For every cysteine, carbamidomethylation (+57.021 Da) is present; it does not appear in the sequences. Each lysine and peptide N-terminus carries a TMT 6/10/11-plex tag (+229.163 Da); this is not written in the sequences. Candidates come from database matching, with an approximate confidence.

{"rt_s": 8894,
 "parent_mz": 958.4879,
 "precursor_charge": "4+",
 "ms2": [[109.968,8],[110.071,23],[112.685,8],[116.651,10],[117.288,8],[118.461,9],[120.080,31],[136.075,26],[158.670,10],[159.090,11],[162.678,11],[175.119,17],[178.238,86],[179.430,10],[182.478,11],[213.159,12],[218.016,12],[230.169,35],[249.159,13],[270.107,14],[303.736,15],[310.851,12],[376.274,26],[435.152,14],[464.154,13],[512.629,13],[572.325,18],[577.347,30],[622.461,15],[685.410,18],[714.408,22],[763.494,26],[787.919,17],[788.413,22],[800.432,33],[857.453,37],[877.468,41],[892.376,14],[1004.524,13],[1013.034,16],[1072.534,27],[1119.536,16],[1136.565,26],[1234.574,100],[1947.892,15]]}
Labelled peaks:
m/z 376.274: y1
m/z 577.347: y4
m/z 714.408: y5
m/z 877.468: y6
m/z 787.919: y13^2
m/z 1072.534: y18^2
m/z 1136.565: y20^2
m/z 572.325: b3
m/z 685.410: b4
m/z 800.432: b5
m/z 857.453: b6
m/z 1004.524: b7
m/z 1119.536: b8
m/z 1234.574: b9
m/z 213.159: internal-IV
m/z 435.152: internal-DGFD
m/z 110.071: Imm-H
m/z 120.080: Imm-F
m/z 136.075: Imm-Y
m/z 230.169: whole tag
m/z 788.413: y13^2 isotope
Best candidate: DLNLDGFDDIVIGAPLEDDHGGAVYIYHGSGK - 90%
Mods: only the fixed ones; Formula: C166[13C]8H262N40[15N]2O55; Matched intensity: 61%; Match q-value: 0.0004; Source protein: VWFA domain-containing protein (ITGA1, A0ABI7XSL0); Protein positions: 590-621; Order not shown by the fragments: D1-N3, I10-I12, G13-A14, P15-D19, H20-I26, G29-G31

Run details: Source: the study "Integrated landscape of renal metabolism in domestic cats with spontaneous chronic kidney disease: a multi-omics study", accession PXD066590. The sample originates from Felis catus. Sample conditions: material: kidney cortex. The proteins were cleaved with trypsin. The mass spectrometer was Orbitrap Fusion Lumos.